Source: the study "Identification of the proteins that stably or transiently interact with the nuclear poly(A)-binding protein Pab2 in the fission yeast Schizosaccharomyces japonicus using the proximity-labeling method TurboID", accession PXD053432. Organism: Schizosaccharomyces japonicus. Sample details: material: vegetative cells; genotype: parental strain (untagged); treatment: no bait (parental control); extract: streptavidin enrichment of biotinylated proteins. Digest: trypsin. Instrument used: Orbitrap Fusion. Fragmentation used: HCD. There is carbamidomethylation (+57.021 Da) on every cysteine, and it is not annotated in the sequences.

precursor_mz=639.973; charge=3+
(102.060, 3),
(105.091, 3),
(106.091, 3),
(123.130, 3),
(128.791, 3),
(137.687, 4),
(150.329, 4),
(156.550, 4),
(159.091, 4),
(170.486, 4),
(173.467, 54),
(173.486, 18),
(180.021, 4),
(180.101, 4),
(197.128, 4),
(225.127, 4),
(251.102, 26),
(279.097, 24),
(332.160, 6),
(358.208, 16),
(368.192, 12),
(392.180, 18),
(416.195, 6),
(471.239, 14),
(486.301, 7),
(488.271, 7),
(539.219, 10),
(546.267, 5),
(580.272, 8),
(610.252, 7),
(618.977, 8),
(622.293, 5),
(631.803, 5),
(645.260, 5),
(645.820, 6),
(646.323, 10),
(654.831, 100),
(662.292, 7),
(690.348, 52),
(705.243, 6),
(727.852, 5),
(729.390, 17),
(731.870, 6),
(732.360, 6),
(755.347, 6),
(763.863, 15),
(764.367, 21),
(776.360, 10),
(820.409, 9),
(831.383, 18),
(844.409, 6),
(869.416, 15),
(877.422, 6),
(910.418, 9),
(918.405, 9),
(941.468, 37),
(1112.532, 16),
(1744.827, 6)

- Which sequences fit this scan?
  DYLM(ox)APVGNPDGADKPNK, probability 99%

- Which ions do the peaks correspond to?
  197.13 int. PV | 251.10 a2 | 279.10 b2 | 358.21 y3 | 368.19 int. PVGN | 392.18 b3 | 471.24 y9^2 | 486.30 y4 | 539.22 b4 | 580.27 int. PVGNPD | 610.25 b5 | 645.82 y13-H2O^2 | 646.32 y13-NH3^2 | 654.83 y13^2 | 690.35 y14^2 | 729.39 y7 | 731.87 y15-CH4SO^2 | 755.35 y15-NH3^2 | 763.86 y15^2 | 764.37 y15^2 13C | 820.41 y16^2 | 844.41 y8 | 941.47 y9 | 1112.53 y11

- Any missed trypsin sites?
  No missed cleavages.

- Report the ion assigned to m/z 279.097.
  At m/z 279.097 the ion is b2, which denotes the first 2 residues (DY), charge 1+.

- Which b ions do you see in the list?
  b2, b3, b4 and b5.

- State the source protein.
  Fructose-bisphosphate aldolase (SJAG_03373, B6K424), residues 327 to 344.